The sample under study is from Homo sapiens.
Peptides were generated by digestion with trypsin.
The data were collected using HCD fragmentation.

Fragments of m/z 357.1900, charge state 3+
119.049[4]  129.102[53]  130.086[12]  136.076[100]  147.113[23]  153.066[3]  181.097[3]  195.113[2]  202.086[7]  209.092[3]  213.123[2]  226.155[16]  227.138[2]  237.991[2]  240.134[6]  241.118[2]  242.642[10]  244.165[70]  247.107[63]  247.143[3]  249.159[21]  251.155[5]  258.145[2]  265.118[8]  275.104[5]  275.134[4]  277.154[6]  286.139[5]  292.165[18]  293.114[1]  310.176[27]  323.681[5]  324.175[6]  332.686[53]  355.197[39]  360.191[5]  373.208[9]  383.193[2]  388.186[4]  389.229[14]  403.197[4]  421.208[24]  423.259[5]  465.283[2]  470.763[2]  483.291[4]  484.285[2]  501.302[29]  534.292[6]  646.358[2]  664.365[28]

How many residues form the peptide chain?
The peptide is 8 residues long.

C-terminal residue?
Lysine (K).

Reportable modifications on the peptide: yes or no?
No reportable modification.

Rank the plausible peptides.
EYIYKEPK (99%)

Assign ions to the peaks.
y1-18 = 129.102 | y1-17 = 130.086 | immonium Y = 136.076 | y1 = 147.113 | y2-18 = 226.155 | y2-17 = 227.138 | int. KE-18 = 240.134 | y4-17^2 = 242.642 | y2 = 244.165 | int. YI-28 = 249.159 | y4^2 = 251.155 | int. KE = 258.145 | a2 = 265.118 | b2-18 = 275.104 | int. YI = 277.154 | int. YK = 292.165 | b2 = 293.114 | y5-18^2 = 323.681 | y5-17^2 = 324.175 | y5^2 = 332.686 | y3-18 = 355.197 | y3 = 373.208 | b3-18 = 388.186 | y6^2 = 389.229 | int. YKE-18 = 403.197 | int. YKE = 421.208 | y7^2 = 470.763 | y4-18 = 483.291 | y4 = 501.302 | int. IYKE = 534.292 | y5-18 = 646.358 | y5 = 664.365

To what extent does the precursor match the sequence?
Referenced to the computed m/z of 357.1903, the error is -0.9 ppm.

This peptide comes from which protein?
Dedicator of cytokinesis protein 9 (DOCK9, Q9BZ29), residues 1814 to 1821; the same sequence is also encoded elsewhere (other genes: 2).

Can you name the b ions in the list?
b2.